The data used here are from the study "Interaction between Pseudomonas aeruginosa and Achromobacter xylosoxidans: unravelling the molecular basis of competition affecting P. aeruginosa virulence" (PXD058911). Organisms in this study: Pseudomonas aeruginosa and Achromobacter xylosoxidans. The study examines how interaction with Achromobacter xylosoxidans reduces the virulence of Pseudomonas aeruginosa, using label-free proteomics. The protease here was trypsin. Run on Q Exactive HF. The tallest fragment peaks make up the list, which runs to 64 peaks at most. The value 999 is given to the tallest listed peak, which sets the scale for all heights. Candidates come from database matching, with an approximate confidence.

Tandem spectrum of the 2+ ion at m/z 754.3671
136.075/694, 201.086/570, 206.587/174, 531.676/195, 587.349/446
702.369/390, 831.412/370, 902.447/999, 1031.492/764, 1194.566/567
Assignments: y5 at 587.349, y6 at 702.369, y7 at 831.412, y8 at 902.447, y9 at 1031.492, y10 at 1194.566, b2 at 201.086, immonium Y at 136.075
Peptide: EALYEAQ(deam)DAVLER
Posterior probability: 99%
PTMs: deamidation on Q7 | Calculated monoisotopic mass: 1506.7202 Da | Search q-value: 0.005